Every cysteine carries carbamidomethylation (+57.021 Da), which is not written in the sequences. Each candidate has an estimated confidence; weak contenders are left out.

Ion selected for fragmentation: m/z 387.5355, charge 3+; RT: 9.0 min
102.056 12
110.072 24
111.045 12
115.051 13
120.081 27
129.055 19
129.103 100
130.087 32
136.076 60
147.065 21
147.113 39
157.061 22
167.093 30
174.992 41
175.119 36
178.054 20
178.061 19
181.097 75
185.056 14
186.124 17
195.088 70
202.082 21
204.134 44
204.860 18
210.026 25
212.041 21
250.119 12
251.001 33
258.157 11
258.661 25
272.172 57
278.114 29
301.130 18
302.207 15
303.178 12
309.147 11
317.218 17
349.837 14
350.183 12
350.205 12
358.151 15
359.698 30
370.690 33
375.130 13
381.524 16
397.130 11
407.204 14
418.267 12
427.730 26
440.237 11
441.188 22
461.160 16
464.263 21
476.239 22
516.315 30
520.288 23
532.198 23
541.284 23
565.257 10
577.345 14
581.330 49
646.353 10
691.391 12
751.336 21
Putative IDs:
1. YHCAIPGSKK: 0.95
PTMs: only the fixed ones
Elemental formula: C51H81N15O14S
Explained intensity: 23%
Bond coverage: 5 of 9
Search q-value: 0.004
Species: Homo sapiens
Residues the ladder does not order: Y1-H2, P6-K9
What each peak is: 110.072: imm. H | 129.103: y1-18 | 130.087: y1-17 | 136.076: imm. Y | 147.113: y1 | 258.661: y5^2 | 301.130: b2 | 461.160: b3 | 516.315: y5 | 532.198: b4
Further peaks fit a co-eluting peptide: GHYTIGK (2+), giving 195.088: b2 | 204.134: y2 | 317.218: y3 | 358.151: b3 | 418.267: y4 | 581.330: y5

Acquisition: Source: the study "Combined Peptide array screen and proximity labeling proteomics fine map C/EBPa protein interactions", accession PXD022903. The analysed material came from Homo sapiens. Conditions of this sample: strain: NB4; material: cells; extract: neutravidin pulldown of biotinylated proteins; method: BioID, label-free DDA, Q Exactive HF-X. The peptides result from digestion with trypsin. The peptide ions were fragmented by HCD.